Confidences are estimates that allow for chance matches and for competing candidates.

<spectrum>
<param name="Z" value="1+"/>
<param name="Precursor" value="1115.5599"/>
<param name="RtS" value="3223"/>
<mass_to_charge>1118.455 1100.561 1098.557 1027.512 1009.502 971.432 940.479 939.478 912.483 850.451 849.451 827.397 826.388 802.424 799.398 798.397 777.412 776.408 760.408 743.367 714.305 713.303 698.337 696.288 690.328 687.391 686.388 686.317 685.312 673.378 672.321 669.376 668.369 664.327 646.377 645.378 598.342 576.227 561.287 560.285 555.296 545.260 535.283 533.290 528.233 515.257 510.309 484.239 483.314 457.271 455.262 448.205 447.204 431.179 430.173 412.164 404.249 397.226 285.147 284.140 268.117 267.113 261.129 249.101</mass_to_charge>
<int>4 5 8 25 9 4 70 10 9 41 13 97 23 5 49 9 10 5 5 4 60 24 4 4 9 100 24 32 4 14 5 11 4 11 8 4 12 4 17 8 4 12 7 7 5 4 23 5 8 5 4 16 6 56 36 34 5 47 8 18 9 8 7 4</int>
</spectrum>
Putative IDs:
* HEYPWILSA - high
Modified residues: none | Precursor mass error: +7.1 ppm | Bond coverage: 5 of 8 | Protein match: Coatomer subunit alpha (COPA, P53621) | Taxon: Homo sapiens | Order not fixed by the main ion series: H1-E2, P4-W5, S8-A9
Labelled peaks: 686.388 y6, 849.451 y7, 430.173 b3, 713.303 b5, 826.388 b6, 939.478 b7, 685.312 a5, 798.397 a6

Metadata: This sample is of Homo sapiens origin. Recorded for this sample: material: pancreatic islets; clinical group: non-diabetic donor; treatment: none (untreated); extract: HLA class I-bound peptides (W6/32 immunoprecipitation). Note that the peptides were measured with no protease digestion. The mass spectrometer was timsTOF SCP.